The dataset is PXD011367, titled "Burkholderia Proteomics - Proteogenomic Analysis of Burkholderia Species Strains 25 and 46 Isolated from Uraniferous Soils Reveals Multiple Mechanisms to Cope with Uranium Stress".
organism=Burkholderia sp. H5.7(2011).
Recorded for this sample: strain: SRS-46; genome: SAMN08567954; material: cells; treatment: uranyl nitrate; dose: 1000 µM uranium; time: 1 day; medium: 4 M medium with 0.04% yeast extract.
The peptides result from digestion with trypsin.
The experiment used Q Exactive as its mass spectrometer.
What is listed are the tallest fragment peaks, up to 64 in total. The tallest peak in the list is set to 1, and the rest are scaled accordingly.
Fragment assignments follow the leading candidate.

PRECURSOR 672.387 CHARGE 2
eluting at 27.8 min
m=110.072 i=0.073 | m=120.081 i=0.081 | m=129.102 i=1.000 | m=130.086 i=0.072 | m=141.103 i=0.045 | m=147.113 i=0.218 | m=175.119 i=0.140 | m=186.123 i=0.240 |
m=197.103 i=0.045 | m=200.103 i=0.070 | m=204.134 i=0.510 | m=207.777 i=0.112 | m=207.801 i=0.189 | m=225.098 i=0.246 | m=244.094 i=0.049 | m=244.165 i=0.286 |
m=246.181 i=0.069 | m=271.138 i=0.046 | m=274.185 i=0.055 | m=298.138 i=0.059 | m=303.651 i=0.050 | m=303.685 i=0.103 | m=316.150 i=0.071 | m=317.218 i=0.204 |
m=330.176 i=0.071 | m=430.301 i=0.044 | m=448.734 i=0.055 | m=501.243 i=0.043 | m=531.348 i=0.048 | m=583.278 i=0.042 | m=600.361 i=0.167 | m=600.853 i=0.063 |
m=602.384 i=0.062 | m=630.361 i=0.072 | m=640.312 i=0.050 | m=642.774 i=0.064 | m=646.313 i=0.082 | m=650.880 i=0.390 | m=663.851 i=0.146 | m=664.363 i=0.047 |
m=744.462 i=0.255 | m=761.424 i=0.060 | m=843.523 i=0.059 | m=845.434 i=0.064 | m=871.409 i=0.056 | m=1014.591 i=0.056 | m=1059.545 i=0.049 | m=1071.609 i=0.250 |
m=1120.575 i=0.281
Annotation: 129.102 (y(1)-18) | 130.086 (y(1)-17) | 147.113 (y(1)) | 186.123 (y(2)-18) | 204.134 (y(2)) | 271.138 (int. GNV) | 317.218 (y(3)) | 330.176 (b(4)) | 430.301 (y(4)) | 448.734 (b(11)-18(2+)) | 501.243 (b(6)) | 531.348 (y(5)) | 583.278 (b(7)-17) | 600.361 (y(13)(2+)) | 602.384 (y(6)) | 744.462 (y(8)) | 843.523 (y(9)) | 1014.591 (y(11)) | 1071.609 (y(12))
Best hit: SGKGGNVAAATLIGK
Posterior probability: 99%
Other candidates: n/a
Mods: none; Monoisotopic mass: 1342.7569 Da; Intensity explained: 52%; Bonds covered: 11 of 14; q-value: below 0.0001; Source protein: Large ribosomal subunit protein uL18 (rplR, A0A105YB57); Order not fixed by the main ion series: S1-G2, G5-N6